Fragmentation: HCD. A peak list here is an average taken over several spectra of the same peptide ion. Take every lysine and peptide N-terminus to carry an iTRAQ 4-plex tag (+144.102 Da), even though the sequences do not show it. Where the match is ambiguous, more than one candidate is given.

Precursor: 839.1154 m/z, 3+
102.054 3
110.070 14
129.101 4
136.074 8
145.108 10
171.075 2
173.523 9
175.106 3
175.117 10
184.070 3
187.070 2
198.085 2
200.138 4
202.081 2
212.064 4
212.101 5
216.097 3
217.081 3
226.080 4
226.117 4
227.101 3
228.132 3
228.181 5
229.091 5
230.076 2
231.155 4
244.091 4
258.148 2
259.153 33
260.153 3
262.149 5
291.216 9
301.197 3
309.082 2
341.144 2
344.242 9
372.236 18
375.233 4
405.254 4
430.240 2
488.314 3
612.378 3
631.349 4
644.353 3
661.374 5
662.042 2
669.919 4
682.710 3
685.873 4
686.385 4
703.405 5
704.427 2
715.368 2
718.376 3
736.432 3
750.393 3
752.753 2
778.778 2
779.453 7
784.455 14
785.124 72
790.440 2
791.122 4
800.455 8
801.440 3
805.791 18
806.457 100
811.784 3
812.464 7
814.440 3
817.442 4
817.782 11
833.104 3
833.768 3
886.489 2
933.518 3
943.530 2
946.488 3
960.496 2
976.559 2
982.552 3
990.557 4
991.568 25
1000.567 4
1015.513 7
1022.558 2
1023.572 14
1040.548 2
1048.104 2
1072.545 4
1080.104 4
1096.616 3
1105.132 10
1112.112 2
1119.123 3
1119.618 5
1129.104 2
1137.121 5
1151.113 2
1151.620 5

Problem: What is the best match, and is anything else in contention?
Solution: NIPLKEM(ox)KS(ph)NENTIISR
Match confidence: 0.99

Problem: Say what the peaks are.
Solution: 102.054 imm E; 145.108 intact tag; 175.117 y1; 231.155 a1; 259.153 b1; 260.153 b1 13C; 262.149 y2; 344.242 a2; 372.236 b2; 375.233 y3; 488.314 y4; 612.378 internal-PLKE; 644.353 y10-H3PO4 2+; 686.385 y6-NH3; 703.405 y6; 715.368 y15 3+; 736.432 b9-H3PO4 2+; 806.457 prec-H3PO4 3+; 814.440 y7-H2O; 817.782 prec-CH4SO 3+; 833.104 prec-H2O 3+; 946.488 y8; 1015.513 y9-H3PO4; 1040.548 y15-CH4SO 2+; 1072.545 y15 2+; 1080.104 y16-H3PO4 2+